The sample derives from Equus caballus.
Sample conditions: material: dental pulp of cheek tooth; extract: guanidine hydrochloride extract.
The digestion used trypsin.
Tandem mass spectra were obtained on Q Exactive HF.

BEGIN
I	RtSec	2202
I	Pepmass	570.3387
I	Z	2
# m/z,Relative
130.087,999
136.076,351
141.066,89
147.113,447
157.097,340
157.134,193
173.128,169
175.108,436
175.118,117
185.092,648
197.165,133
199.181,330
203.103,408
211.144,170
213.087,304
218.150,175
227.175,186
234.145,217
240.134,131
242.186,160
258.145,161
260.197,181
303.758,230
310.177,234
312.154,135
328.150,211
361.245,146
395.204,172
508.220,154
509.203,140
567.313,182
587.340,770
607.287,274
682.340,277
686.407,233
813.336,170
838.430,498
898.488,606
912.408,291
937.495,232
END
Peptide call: KLPDVPETLK, probability 99%
Mods: none
Formula: C52H90N12O16
Error: +2.7 ppm
Matched intensity: 34%
Backbone bonds with an ion: 6 of 9
Protein match: Large ribosomal subunit protein uL30 (RPL7, A0A3Q2IA43)
Protein positions: 23-32
Order not shown by the fragments: K1-L2, P3-D4, P6-E7
Fragment assignments: y1-NH3 (130.087), y1 (147.113), b2 (242.186), y2 (260.197), internal-PDV (312.154), internal-PET (328.150), y3 (361.245), y5 (587.340), y6 (686.407), y8 (898.488)
Probably mixed in: TTVGVDGSLYK [z=2] - b2 (203.103), y2 (310.177), y5 (567.313), y6 (682.340), y8 (838.430), y9 (937.495)